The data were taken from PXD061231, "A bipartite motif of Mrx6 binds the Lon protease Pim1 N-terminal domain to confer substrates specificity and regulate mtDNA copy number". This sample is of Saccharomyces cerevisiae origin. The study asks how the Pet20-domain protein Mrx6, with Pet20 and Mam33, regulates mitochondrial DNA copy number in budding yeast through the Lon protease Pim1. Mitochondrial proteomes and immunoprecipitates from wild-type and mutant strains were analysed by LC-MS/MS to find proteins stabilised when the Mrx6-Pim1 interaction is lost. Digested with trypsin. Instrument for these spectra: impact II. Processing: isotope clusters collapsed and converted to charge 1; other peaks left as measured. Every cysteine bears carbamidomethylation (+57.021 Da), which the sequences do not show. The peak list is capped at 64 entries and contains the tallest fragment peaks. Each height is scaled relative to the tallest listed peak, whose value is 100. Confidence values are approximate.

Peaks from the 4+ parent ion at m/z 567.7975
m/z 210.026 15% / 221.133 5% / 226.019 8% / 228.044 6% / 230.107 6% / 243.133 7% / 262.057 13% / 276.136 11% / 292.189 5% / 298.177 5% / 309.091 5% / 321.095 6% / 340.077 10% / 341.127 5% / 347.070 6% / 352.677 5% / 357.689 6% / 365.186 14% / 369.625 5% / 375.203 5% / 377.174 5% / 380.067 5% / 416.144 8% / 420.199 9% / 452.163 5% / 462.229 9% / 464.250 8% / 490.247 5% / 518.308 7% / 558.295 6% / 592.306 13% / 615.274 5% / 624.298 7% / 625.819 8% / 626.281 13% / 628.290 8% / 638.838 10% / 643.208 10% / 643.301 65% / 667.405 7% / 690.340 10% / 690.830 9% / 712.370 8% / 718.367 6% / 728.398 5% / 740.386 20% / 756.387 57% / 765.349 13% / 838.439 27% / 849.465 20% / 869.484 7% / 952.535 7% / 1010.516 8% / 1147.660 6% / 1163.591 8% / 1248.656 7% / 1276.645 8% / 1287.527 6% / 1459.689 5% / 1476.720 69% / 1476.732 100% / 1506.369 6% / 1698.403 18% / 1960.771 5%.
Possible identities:
* SGKEGSSVLFICKDELPFVR (60%)
* something else (40%)
Neutral mass: 2267.161 Da
Explained peaks:
- 518.308: y4
- 615.274: b7-H2O
- 624.298: b12-H2O++
- 638.838: y10++
- 712.370: y11++
- 1163.591: y9